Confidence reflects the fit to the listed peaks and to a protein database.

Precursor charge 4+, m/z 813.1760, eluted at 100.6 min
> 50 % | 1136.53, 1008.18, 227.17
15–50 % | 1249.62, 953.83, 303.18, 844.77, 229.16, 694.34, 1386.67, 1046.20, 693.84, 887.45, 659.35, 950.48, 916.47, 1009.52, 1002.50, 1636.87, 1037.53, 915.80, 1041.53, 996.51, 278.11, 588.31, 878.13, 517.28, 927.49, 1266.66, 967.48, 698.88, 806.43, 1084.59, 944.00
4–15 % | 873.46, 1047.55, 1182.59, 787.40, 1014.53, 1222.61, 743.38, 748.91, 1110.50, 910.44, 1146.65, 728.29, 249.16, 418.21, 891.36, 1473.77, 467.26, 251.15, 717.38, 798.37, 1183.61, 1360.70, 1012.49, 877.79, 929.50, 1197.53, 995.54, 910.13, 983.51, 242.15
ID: LLYNNVSNFGRLASTLVHLGEYQAAVDGAR selected as M+1 90%
Formula: C144H226N42O44
Calculated mass: 3247.6738 Da
Intensity explained: 61%
Bond coverage: 16 of 29
Observed mass: 3248.675 Da (M+1 peak)
Fragment ions:
- y11, 1136.53
- y28^3, 1008.18
- b2, 227.17
- y12, 1249.62
- y27^3, 953.83
- y3, 303.18
- y24^3, 844.77
- y13^2+i, 694.34
- y13, 1386.67
- y13^2, 693.84
- y7, 659.35
- y9, 950.48
- y26^3, 915.80
- YN internal, 278.11
- y6, 588.31
- y25^3+i, 878.13
- y5, 517.28
- y24^2, 1266.66
- b16-H2O^2, 873.46
- b9-H2O, 1047.55
- y8, 787.40
- y14^2, 743.38
- y4, 418.21
- b27^2, 1473.77
- HL internal, 251.15
- b6, 717.38
- y25^3, 877.79
- AAV internal, 242.15

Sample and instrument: The material is from Homo sapiens. Experimental condition: material: lung tissue; clinical group: lung adenocarcinoma tumor; method: nanoLC-MS/MS, Q Exactive Plus, data-dependent, label-free. Digestion: trypsin. Fragment ions were generated by HCD.